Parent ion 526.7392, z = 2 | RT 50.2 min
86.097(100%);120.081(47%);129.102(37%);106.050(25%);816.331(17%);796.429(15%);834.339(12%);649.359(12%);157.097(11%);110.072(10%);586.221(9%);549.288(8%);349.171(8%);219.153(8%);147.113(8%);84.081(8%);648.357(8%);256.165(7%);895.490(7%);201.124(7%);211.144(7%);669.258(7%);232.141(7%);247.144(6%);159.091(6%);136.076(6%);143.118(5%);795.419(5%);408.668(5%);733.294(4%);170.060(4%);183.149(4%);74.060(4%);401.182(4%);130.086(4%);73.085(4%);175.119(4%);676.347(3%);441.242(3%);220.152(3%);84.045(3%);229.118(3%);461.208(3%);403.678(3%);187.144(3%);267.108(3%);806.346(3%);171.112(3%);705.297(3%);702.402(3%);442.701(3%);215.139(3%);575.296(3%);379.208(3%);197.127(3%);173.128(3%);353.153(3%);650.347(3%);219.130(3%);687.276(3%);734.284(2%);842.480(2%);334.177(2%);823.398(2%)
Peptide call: FGDHEFTLS [almost certain]
Formula: C48H65N11O16 | Calculated monoisotopic mass: 1051.4611 Da | Error: +2.6 ppm | Share of listed intensity explained: 50% | Backbone bonds with an ion: 4 of 8 | Observed mass: 1051.464 Da
Peak annotations: 86.097 (Imm-L/I), 120.081 (Imm-F), 106.050 (y1), 816.331 (b7-H2O), 834.339 (b7), 110.072 (Imm-H), 586.221 (b5), 201.124 (y2-H2O), 408.668 (b7-H2O++), 733.294 (b6), 74.060 (Imm-T), 84.045 (Imm-E-H2O), 187.144 (int(TL-CO)), 267.108 (int(HE)), 806.346 (a7), 705.297 (a6), 215.139 (int(TL)), 197.127 (int(TL-H2O)), 219.130 (y2)
Probably co-isolated: GVVFVSISDK, 2+, precursor 525.80. Ions: 147.113 (y1), 157.097 (b2), 256.165 (b3), 349.171 (y3), 549.288 (y5), 648.357 (y6), 795.419 (y7)

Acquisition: The sample originates from Maribacter sp. MAR_2009_72. Sample details: strain: MAR_2009_72 (DSM 29384); material: cells; medium: HaHa_100V with 0.3 g/L casamino acids; treatment: galactose; dose: 2 g/L; time: harvest at OD600 0.25. Digest: trypsin. Mass spectrometer: Q Exactive HF. Fragmentation method: HCD.